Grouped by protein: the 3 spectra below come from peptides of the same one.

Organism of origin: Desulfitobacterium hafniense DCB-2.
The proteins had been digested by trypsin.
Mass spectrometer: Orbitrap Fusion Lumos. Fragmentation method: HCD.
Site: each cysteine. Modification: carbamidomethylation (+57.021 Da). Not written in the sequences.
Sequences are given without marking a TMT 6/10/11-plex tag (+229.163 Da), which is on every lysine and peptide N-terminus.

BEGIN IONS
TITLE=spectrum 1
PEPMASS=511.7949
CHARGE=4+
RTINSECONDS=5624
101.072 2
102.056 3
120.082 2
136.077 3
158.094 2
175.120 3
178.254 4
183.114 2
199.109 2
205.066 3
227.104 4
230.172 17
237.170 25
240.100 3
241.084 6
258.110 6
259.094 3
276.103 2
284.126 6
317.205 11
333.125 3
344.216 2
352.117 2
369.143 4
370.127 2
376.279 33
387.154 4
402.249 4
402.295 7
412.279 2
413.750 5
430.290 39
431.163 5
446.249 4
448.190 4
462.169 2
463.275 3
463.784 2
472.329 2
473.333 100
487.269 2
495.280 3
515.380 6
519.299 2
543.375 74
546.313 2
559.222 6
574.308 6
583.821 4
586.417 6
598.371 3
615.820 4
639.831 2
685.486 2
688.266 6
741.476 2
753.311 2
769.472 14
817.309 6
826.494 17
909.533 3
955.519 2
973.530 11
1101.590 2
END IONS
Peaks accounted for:
* 376.279 = y1
* 473.333 = y2
* 237.170 = y2++
* 586.417 = y3
* 685.486 = y4
* 317.205 = b1
* 430.290 = b2
* 543.375 = b3
* 769.472 = b5
* 826.494 = b6
* 973.530 = b7
* 1101.590 = b8
* 412.279 = b2-H2O
* 909.533 = b7-CH4SO
* 955.519 = b7-H2O
* 402.295 = a2
* 515.380 = a3
* 741.476 = a5
* 199.109 = PE-CO internal
* 205.066 = GM(ox) internal
* 227.104 = PE internal
* 240.100 = QE-H2O internal
* 241.084 = EE-H2O internal
* 258.110 = QE internal
* 259.094 = EE internal
* 276.103 = M(ox)Q internal
* 284.126 = PEG internal
* 333.125 = GM(ox)Q internal
* 369.143 = QEE-H2O internal
* 387.154 = QEE internal
* 431.163 = PEGM(ox) internal
* 462.169 = EGM(ox)Q internal
* 559.222 = PEGM(ox)Q internal
* 688.266 = PEGM(ox)QE internal
* 101.072 = imm. Q
* 102.056 = imm. E
* 230.172 = intact tag
Best hit: SLLPEGM(ox)QEEVLPK, 99%

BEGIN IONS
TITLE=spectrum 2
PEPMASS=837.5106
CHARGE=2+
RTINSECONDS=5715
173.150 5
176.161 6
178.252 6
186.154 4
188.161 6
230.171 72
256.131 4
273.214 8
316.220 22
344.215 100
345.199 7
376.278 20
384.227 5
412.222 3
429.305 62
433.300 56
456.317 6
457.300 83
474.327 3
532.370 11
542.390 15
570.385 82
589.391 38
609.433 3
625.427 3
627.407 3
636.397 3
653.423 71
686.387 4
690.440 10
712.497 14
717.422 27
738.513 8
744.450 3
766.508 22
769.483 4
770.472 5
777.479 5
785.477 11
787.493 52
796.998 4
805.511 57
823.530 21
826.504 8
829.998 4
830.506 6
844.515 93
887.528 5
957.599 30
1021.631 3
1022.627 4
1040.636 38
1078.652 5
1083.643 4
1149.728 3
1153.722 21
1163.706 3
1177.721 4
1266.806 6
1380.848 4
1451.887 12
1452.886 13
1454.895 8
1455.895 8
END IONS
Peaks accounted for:
* 376.278 = y1
* 433.300 = y2
* 532.370 = y3
* 589.391 = y4
* 690.440 = y5
* 787.493 = y6
* 844.515 = y7
* 957.599 = y8
* 344.215 = b1
* 457.300 = b2
* 570.385 = b3
* 717.422 = b4
* 830.506 = b5
* 887.528 = b6
* 769.483 = y6-H2O
* 770.472 = y6-NH3
* 826.504 = y7-H2O
* 1040.636 = y9-CH4SO
* 1153.722 = y10-CH4SO
* 1266.806 = y11-CH4SO
* 653.423 = b4-CH4SO
* 766.508 = b5-CH4SO
* 823.530 = b6-CH4SO
* 1021.631 = b8-CH4SO
* 1078.652 = b9-CH4SO
* 1177.721 = b10-CH4SO
* 316.220 = a1
* 429.305 = a2
* 542.390 = a3
* 805.511 = parent-CH4SO++
* 256.131 = GPT internal
* 412.222 = PTGVG internal
* 230.171 = intact tag
* 1022.627 = b8-CH4SO isotope
Best hit: NILM(ox)IGPTGVGK, 99%

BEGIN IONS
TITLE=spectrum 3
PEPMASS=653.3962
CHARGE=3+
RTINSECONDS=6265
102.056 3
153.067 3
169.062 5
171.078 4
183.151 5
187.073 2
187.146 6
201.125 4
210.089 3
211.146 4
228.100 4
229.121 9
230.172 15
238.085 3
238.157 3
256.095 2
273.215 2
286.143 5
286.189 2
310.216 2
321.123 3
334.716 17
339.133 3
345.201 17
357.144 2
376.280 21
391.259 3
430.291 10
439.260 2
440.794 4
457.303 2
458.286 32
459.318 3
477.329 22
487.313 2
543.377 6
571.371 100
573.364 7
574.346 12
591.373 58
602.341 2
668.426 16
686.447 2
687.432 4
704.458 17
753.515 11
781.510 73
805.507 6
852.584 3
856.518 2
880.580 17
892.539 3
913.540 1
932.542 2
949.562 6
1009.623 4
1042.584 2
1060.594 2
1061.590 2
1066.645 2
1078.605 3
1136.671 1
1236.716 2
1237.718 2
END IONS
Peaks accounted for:
* 376.280 = y1
* 477.329 = y2
* 591.373 = y3
* 704.458 = y4
* 805.507 = y5
* 892.539 = y6
* 949.562 = y7
* 1078.605 = y8
* 345.201 = b1
* 458.286 = b2
* 571.371 = b3
* 668.426 = b4
* 781.510 = b5
* 880.580 = b6
* 1009.623 = b7
* 1066.645 = b8
* 459.318 = y2-H2O
* 573.364 = y3-H2O
* 574.346 = y3-NH3
* 686.447 = y4-H2O
* 687.432 = y4-NH3
* 932.542 = y7-NH3
* 1060.594 = y8-H2O
* 1236.716 = b10-H2O
* 430.291 = a2
* 543.377 = a3
* 753.515 = a5
* 852.584 = a6
* 169.062 = EG-H2O internal
* 183.151 = LP-CO internal
* 187.073 = EG internal
* 201.125 = VE-CO internal
* 211.146 = LP internal
* 229.121 = VE internal
* 286.143 = VEG internal
* 310.216 = PIV internal
* 439.260 = PIVE internal
* 102.056 = imm. E
* 230.172 = intact tag
* 1061.590 = y8-H2O isotope
* 1237.718 = b10-H2O isotope
Best hit: DILPIVEGSTINTK, 99%

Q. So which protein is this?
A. ATP-dependent protease ATPase subunit HslU (hslU, B8FRG8).

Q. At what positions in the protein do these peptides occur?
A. SLLPEGMQEEVLPK (38-51), NILMIGPTGVGK (52-63), DILPIVEGSTINTK (294-307).

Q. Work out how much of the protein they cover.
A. Covered residues: 40/458 (9%).